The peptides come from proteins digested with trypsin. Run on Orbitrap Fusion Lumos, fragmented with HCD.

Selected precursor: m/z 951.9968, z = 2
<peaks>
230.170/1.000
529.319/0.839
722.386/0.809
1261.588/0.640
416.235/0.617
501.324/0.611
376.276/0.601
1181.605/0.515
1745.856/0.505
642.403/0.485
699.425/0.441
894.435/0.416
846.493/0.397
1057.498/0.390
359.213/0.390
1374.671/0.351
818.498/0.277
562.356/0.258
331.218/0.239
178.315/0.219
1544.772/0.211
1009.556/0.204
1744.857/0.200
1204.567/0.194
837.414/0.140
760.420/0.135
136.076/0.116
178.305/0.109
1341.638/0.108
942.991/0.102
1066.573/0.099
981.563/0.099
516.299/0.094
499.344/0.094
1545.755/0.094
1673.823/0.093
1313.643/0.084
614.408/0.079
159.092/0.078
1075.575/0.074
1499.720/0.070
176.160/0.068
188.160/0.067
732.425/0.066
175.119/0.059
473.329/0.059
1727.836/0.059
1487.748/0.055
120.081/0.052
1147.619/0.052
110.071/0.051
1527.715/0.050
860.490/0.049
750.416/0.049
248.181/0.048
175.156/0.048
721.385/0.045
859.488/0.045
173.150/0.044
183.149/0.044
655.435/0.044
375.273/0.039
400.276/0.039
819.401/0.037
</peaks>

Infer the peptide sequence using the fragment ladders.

A neutral mass of 1901.979 Da follows from the precursor at m/z 951.9968 with charge 2+.

y series, read from the C-terminus, starting from water plus a proton (19.018):
y1 376.276: +357.258 = K(+229.16)
y2 562.356: +186.080 = W
y3 722.386: +160.030 = C(+57.02)
y4 837.414: +115.028 = D
y5 894.435: +57.021 = G
y6 1057.498: +163.063 = Y
y7 1204.567: +147.069 = F
y8 1261.588: +57.021 = G
y9 1374.671: +113.083 = L/I
y10 1487.748: +113.077 = L/I
y11 1544.772: +57.024 = G
From the final y ion to the full peptide (MH+): 358.21 = E with the terminal +229.16

b-ion series, N-terminus onward, starting at 1.007 (a proton):
b1 359.213: +358.206 = E with the terminal +229.16
b2 416.235: +57.022 = G
b3 529.319: +113.084 = L/I
b4 642.403: +113.084 = L/I
b5 699.425: +57.022 = G
b6 846.493: +147.068 = F
b7 1009.556: +163.063 = Y
b8 1066.573: +57.017 = G
b9 1181.605: +115.032 = D
b10 1341.638: +160.033 = C(+57.02)
b11 1527.715: +186.077 = W
From the last b ion to the whole peptide (MH+, less water): 357.26 = K(+229.16)

The matching peptide is [+229.1629]-EGILGFYGDC[+57.0215]WK[+229.1629]; 1901.975 Da is its calculated mass. The mass differences alone cannot distinguish L from I.

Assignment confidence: 0.99
Fragment matches: immonium F = 120.081 | immonium Y = 136.076 | immonium W = 159.092 | cleaved tag = 230.170 | a1 = 331.218 | b1 = 359.213 | y1 = 376.276 | b2 = 416.235 | a3 = 501.324 | b3 = 529.319 | y2 = 562.356 | a4 = 614.408 | b4 = 642.403 | b5 = 699.425 | y3 = 722.386 | a6 = 818.498 | y4-H2O = 819.401 | y4 = 837.414 | b6 = 846.493 | y5 = 894.435 | prec-H2O++ = 942.991 | a7 = 981.563 | b7 = 1009.556 | y6 = 1057.498 | b8 = 1066.573 | b9 = 1181.605 | y7 = 1204.567 | y8 = 1261.588 | a10 = 1313.643 | b10 = 1341.638 | y9 = 1374.671 | y10 = 1487.748 | a11 = 1499.720 | b11 = 1527.715 | y11 = 1544.772